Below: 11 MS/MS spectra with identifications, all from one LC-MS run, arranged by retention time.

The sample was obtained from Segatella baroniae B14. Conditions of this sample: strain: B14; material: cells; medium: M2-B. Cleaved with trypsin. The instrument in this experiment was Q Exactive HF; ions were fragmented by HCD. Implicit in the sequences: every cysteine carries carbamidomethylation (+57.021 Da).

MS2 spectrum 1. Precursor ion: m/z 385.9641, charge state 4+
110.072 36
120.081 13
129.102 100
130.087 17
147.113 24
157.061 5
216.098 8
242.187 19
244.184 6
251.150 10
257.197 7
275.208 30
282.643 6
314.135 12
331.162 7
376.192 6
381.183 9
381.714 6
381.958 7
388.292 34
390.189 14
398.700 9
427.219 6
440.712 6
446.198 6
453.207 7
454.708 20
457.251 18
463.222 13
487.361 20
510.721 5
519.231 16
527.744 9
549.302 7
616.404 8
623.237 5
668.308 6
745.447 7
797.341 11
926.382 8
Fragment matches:
129.10  y1-H2O+
110.07  H immonium
388.29  y3+
275.21  y2+
147.11  y1+
487.36  y4+
454.71  b8-NH3++
242.19  int. LK
130.09  y1-NH3+
519.23  b9-NH3++
390.19  b7-NH3++
463.22  b8++
314.14  b3-NH3+
251.15  int. LH
527.74  b9++
398.70  b7++
216.10  int. SQ
616.40  y5+
549.30  y9++
331.16  b3+
257.20  y2-H2O+
745.45  y6+
453.21  int. SDLH
282.64  b5-NH3++
244.18  y4++
427.22  b4-NH3+
Peptide candidates:
  KSDLHSQEEVLKK (firm)
Elemental formula: C66H113N19O23
Mass error: +1.1 ppm
From protein: RagB/SusD domain protein (PBR_1733, D8DW12)
Neutral mass: 1539.827 Da
Order not fixed by the main ion series: K1-D3, H5-Q7

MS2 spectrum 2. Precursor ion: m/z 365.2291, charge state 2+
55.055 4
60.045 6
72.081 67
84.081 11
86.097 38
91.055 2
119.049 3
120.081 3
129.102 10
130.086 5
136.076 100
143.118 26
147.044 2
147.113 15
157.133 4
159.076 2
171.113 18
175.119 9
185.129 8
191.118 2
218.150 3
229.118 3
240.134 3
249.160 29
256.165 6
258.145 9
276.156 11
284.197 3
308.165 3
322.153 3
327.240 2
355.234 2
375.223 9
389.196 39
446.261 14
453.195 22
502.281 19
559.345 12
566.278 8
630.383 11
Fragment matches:
72.08  V immonium
86.10  L/I immonium
143.12  a2+
171.11  b2+
147.11  y1+
446.26  y4+
559.35  y5+
84.08  K-NH3 immonium
630.38  y6+
276.16  y2+
129.10  y1-H2O+
375.22  y3+
258.15  y2-H2O+
185.13  int. AI
256.17  int. AIA
130.09  y1-NH3+
157.13  int. AI-CO
284.20  b3+
229.12  int. VE
355.23  b4+
327.24  a4+
Peptide candidates:
  VAIAVEK (firm)
Elemental formula: C33H60N8O10
Mass error: +0.6 ppm
From protein: Putative lipoprotein (PBR_2734, D8DZ21)
Neutral mass: 728.444 Da
Order not fixed by the main ion series: none

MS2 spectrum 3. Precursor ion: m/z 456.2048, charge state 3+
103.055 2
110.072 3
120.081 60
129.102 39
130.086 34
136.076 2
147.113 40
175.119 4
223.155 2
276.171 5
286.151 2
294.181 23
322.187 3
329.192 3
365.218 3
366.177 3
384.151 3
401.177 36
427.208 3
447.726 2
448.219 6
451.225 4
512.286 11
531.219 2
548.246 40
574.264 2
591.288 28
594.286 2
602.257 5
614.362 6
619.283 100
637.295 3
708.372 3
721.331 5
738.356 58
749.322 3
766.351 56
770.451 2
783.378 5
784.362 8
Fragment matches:
619.28  y5-H2O+
120.08  F immonium
451.23  y3+
175.12  y1+
322.19  y2+
637.30  y5+
110.07  H immonium
366.18  b3+
136.08  Y immonium
223.16  a2+
Peptide candidates:
  HIDYSNGEEFR (firm)
Elemental formula: C59H83N17O21
Mass error: -1.7 ppm
From protein: Uncharacterized protein (PBR_0146, D8DXW1)
Neutral mass: 1365.593 Da
Order not fixed by the main ion series: H1-D3, Y4-N6, G7-E8
Apparently also in the isolation window: REDFAFK [z=2] - y1+ 147.11, b2+ 286.15, y2+ 294.18, y3+ 365.22, b3+ 401.18, y4+ 512.29, b4+ 548.25, b6+ 766.35

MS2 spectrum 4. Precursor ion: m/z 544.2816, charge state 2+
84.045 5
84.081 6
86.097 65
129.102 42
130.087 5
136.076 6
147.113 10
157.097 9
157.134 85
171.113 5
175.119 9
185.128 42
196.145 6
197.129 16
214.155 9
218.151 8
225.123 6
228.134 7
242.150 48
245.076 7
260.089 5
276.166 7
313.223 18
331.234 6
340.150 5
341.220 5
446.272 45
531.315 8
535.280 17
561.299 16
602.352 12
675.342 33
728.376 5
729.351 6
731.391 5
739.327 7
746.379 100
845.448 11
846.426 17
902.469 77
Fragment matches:
86.10  L/I immonium
242.15  b2+
129.10  y1-H2O+
313.22  y3-H2O+
535.28  p-H2O++
846.43  y8+
602.35  y6+
147.11  y1+
214.16  a2+
218.15  y2+
531.32  y5+
739.33  b7-H2O+
331.23  y3+
225.12  b2-NH3+
84.08  K-NH3 immonium
84.05  E-H2O immonium
130.09  y1-NH3+
340.15  b3-NH3+
731.39  y7+
Peptide candidates:
  QLDEAAELAK (good)
Elemental formula: C46H78N12O18
Mass error: -6.5 ppm
From protein: Multidrug resistance protein, AcrA/AcrE family (mtrC, D8DVS2)
Neutral mass: 1086.549 Da
Order not fixed by the main ion series: Q1-L2, A6-E7
Apparently also in the isolation window: ALGVANDGITR [z=2] - y1+ 175.12, b2+ 185.13, y2+ 276.17, b4+ 341.22, y4+ 446.27, y5+ 561.30, y6+ 675.34, y7+ 746.38, y8+ 845.45, y9+ 902.47

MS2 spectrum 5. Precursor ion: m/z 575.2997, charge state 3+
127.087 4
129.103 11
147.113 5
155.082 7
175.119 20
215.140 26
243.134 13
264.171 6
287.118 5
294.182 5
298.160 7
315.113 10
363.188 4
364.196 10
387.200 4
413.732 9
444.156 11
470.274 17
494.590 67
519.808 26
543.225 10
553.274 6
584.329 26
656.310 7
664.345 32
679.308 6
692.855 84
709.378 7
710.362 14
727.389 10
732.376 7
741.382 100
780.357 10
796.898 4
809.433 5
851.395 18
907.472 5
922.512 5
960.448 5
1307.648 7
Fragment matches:
741.38  y13++
692.86  y12++
494.59  y13+++
664.35  y11++
215.14  a2+
519.81  y9++
584.33  y10++
175.12  y1+
470.27  y8++
710.36  y6-NH3+
243.13  b2+
444.16  int. EPGC
364.20  y6++
543.23  int. PGCEV
315.11  int. PGC
727.39  y6+
413.73  y7++
155.08  int. PG
656.31  int. PGCEVI
732.38  y13-H2O++
709.38  y6-H2O+
553.27  int. PSRPD
809.43  y7-NH3+
922.51  y8-NH3+
127.09  int. PG-CO
387.20  y3+
796.90  y14-H2O++
Peptide candidates:
  IEPGCEVIVPSRPDR (firm)
Elemental formula: C73H122N22O24S
Mass error: +2.9 ppm
From protein: Putative polysaccharide biosynthesis protein (PBR_2420, D8DUM1)
Neutral mass: 1722.877 Da
Order not fixed by the main ion series: I1-E2, P10-R12, P13-D14

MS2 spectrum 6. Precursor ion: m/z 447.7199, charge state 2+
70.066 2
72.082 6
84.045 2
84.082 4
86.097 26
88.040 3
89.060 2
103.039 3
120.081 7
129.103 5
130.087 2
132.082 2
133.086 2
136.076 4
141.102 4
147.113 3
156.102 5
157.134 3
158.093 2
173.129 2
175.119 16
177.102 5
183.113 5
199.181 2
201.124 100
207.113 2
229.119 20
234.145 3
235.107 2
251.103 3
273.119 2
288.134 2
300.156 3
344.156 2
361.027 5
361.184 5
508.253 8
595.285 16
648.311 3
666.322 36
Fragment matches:
201.12  a2+
666.32  y6+
86.10  L/I immonium
229.12  b2+
175.12  y1+
595.29  y5+
508.25  y4+
120.08  F immonium
361.18  y3+
300.16  b3+
88.04  a1+
648.31  y6-H2O+
344.16  y3-NH3+
273.12  y2-NH3+
235.11  int. SF
158.09  y1-NH3+
207.11  int. SF-CO
Peptide candidates:
  DIASFADR (firm)
Elemental formula: C38H59N11O14
Mass error: +1.1 ppm
From protein: Uncharacterized protein (PBR_1709, D8DV93)
Neutral mass: 893.425 Da
Order not fixed by the main ion series: D1-I2, A6-D7

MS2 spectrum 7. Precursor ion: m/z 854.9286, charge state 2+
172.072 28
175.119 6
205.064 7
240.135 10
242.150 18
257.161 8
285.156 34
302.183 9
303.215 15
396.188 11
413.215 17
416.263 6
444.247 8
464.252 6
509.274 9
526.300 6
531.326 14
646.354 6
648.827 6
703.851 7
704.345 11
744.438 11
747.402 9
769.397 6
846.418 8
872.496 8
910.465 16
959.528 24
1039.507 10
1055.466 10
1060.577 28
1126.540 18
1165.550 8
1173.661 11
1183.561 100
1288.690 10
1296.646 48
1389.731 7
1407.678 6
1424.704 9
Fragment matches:
1183.56  y10+
1296.65  y11+
285.16  b3+
172.07  b2+
242.15  int. LQ
1126.54  y9+
413.22  b4+
910.47  y7+
303.22  y2+
531.33  y4+
396.19  b4-NH3+
704.35  y12-NH3++
1039.51  y8+
1424.70  y12+
509.27  b5-NH3+
747.40  y6+
1165.55  y10-H2O+
846.42  p-NH3++
257.16  a3+
703.85  y12-H2O++
769.40  y13++
648.83  y11++
526.30  b5+
646.35  y5+
1407.68  y12-NH3+
Peptide candidates:
  GNLQIGSEYTDIDRK (firm)
Elemental formula: C72H117N21O27
Mass error: -0.1 ppm
From protein: Outer membrane protein beta-barrel domain-containing protein (PBR_0800, D8E0H5)
Neutral mass: 1707.843 Da
Order not fixed by the main ion series: G1-N2, I12-D13, R14-K15

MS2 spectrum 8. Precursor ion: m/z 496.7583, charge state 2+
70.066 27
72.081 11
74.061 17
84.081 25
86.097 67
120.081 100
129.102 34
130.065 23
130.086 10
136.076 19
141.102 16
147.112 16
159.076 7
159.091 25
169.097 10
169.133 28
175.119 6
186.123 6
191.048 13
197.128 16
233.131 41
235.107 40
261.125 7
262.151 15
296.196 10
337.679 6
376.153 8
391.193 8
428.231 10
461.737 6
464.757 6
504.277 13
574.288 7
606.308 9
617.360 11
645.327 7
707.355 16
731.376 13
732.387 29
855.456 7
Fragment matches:
86.10  L/I immonium
233.13  a2+
732.39  y6+
197.13  b2-CH4SO+
262.15  y2+
504.28  y4+
617.36  y5+
376.15  b3+
391.19  y3+
261.13  b2+
464.76  p-CH4SO++
175.12  y1+
Peptide candidates:
  M[+15.9949]IDILESR (firm)
Elemental formula: C41H73N11O15S
Mass error: +1.2 ppm
From protein: Na/Pi-cotransporter II-like protein (PBR_2447, D8DVG9)
Neutral mass: 991.502 Da
Order not fixed by the main ion series: M1-I2

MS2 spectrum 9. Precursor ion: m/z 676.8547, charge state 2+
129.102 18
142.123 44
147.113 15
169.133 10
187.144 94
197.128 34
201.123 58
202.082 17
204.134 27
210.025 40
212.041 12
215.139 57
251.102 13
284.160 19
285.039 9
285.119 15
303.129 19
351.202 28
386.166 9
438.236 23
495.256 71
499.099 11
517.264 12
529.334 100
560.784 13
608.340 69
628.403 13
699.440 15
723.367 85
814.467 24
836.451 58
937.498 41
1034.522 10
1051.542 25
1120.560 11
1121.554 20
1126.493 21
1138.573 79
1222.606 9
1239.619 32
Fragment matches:
187.14  a2+
723.37  y7+
1138.57  y11+
495.26  y5+
608.34  y6+
836.45  y8+
215.14  b2+
937.50  y9+
197.13  b2-H2O+
1239.62  y12+
351.20  y3+
204.13  y2+
1051.54  y10+
438.24  y4+
1121.55  y11-NH3+
284.16  b3-H2O+
303.13  int. TSN
129.10  y1-H2O+
202.08  int. SN
147.11  y1+
285.12  int. TSN-H2O
560.78  y11-H2O++
517.26  b5+
1120.56  y11-H2O+
1034.52  y10-NH3+
Peptide candidates:
  ITSNTLDLGSFGK (firm)
Elemental formula: C59H97N15O21
Mass error: -2.6 ppm
From protein: HYDIN/VesB/CFA65-like Ig-like domain-containing protein (PBR_1633, D8DVM6)
Neutral mass: 1351.695 Da
Order not fixed by the main ion series: none

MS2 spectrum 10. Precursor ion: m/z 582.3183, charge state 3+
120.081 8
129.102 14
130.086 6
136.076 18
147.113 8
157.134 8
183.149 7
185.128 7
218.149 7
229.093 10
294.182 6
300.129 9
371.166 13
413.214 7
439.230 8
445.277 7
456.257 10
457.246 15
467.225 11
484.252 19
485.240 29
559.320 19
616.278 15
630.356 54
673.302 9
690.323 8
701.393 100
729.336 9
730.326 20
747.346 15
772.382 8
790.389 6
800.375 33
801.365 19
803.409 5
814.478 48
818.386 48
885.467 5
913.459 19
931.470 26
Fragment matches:
701.39  y7+
630.36  y6+
818.39  b8+
814.48  y8+
800.38  b8-H2O+
485.24  b4-NH3+
931.47  b9+
730.33  b7-NH3+
801.37  b8-NH3+
913.46  b9-H2O+
484.25  b4-H2O+
559.32  y5+
136.08  Y immonium
747.35  b7+
616.28  b5-NH3+
129.10  y1-H2O+
371.17  int. AANN
229.09  int. NN
300.13  int. ANN
673.30  b6-NH3+
729.34  b7-H2O+
147.11  y1+
157.13  int. AI-CO
690.32  b6+
218.15  y2+
413.21  int. ANNI
445.28  y4+
185.13  int. AI
790.39  a8+
130.09  y1-NH3+
Peptide candidates:
  QPIYMGGAIIAANNIAK (firm)
Elemental formula: C78H129N21O22S
Mass error: -0.6 ppm
From protein: Putative outer membrane efflux protein (PBR_2034, D8DWK0)
Neutral mass: 1743.933 Da
Order not fixed by the main ion series: Q1-G6, N14-I15

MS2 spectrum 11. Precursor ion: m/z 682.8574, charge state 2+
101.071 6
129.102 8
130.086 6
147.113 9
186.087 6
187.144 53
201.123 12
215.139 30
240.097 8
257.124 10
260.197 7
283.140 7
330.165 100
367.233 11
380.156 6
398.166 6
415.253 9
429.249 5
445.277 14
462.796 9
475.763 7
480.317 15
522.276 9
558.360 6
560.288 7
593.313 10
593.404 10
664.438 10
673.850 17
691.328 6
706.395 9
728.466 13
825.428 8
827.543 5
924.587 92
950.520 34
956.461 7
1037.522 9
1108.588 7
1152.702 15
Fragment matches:
950.52  y8+
673.85  p-H2O++
257.12  b3+
593.31  y5+
706.40  y6+
522.28  y4+
147.11  y1+
129.10  y1-H2O+
240.10  b3-NH3+
825.43  b9-H2O+
260.20  y2+
475.76  y8++
560.29  int. PFLAM
956.46  b10-H2O+
1108.59  y10+
186.09  b2+
398.17  b5-NH3+
691.33  int. PFLAMM
101.07  a1+
130.09  y1-NH3+
429.25  int. PFLA
Peptide candidates:
  QGAASPFLAMMLK (firm)
Elemental formula: C61H101N15O16S2
Mass error: +0.8 ppm
From protein: M18 family aminopeptidase (PBR_1779, D8DW69)
Neutral mass: 1363.700 Da
Order not fixed by the main ion series: Q1-G2, A4-S5, P6-F7